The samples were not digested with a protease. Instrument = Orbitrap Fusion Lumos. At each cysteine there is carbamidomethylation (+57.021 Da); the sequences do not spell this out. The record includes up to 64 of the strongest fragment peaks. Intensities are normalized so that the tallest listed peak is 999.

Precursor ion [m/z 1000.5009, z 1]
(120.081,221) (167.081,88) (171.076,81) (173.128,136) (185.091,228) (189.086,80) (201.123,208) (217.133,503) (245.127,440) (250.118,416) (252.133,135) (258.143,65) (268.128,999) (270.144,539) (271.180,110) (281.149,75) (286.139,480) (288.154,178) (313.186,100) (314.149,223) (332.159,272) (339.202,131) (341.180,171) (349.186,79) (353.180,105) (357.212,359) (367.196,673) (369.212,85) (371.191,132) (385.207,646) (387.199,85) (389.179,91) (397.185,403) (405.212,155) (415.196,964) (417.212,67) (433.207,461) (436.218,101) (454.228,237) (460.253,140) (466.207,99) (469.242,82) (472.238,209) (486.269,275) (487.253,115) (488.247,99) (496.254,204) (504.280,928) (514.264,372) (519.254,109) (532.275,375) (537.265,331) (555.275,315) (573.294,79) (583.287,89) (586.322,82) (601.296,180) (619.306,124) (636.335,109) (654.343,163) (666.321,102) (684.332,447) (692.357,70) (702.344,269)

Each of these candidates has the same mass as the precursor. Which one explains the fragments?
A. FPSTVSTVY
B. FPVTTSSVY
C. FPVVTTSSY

FPSTVSTVY (A). Matched fragment ions of the b and y series: 6 for A, 2 for B and 1 for C.

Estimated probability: 99%
Fragment assignments: 281.149 is y2 +VY | 245.127 is b2 +FP | 332.159 is b3 +S | 433.207 is b4 +T | 532.275 is b5 +V | 619.306 is b6 +S | 415.196 is b4-H2O | 514.264 is b5-H2O | 601.296 is b6-H2O | 702.344 is b7-H2O | 217.133 is a2 | 405.212 is a4 | 504.280 is a5 | 268.128 is int. PST-H2O | 270.144 is int. STV-H2O | 286.139 is int. PST | 288.154 is int. STV | 385.207 is int. PSTV | 472.238 is int. PSTVS | 120.081 is Imm-F